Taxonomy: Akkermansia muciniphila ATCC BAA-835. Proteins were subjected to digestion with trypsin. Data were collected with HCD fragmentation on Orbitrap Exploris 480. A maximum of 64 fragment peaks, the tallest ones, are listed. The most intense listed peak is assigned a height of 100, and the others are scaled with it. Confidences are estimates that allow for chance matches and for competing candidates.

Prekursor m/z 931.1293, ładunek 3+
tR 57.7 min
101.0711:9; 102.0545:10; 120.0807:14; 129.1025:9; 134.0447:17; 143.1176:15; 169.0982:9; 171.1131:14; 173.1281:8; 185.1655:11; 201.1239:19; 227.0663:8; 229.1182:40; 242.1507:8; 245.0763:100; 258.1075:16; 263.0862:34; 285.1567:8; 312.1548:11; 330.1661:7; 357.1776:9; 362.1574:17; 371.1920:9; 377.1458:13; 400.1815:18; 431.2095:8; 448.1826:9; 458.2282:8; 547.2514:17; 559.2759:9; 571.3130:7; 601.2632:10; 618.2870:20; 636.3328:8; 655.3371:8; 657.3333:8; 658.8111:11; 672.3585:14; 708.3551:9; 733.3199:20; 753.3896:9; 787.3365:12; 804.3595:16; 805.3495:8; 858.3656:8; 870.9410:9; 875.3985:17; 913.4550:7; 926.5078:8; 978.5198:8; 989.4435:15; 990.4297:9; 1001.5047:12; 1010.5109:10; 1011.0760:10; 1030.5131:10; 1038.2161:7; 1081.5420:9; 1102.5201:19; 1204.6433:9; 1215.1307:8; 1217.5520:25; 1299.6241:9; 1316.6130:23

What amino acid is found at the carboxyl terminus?
Aspartate, i.e. D.

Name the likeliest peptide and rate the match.
- AVNDFADAANIDVVETITTVEQIVED [good]

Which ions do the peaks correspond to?
m/z 134.0447: y1
m/z 263.0862: y2
m/z 362.1574: y3
m/z 171.1131: b2
m/z 285.1567: b3
m/z 400.1815: b4
m/z 547.2514: b5
m/z 618.2870: b6
m/z 733.3199: b7
m/z 804.3595: b8
m/z 875.3985: b9
m/z 989.4435: b10
m/z 1102.5201: b11
m/z 1217.5520: b12
m/z 1316.6130: b13
m/z 245.0763: y2-18
m/z 601.2632: b6-17
m/z 787.3365: b8-17
m/z 858.3656: b9-17
m/z 143.1176: a2
m/z 173.1281: int TV-28
m/z 201.1239: int TV
m/z 229.1182: int ID
m/z 242.1507: int QI
m/z 258.1075: int EQ
m/z 312.1548: int VET-18
m/z 330.1661: int VET
m/z 357.1776: int VEQ
m/z 371.1920: int EQI
m/z 377.1458: int NDF
m/z 448.1826: int NDFA
m/z 458.2282: int TVEQ
m/z 101.0711: Imm-Q
m/z 102.0545: Imm-E
m/z 120.0807: Imm-F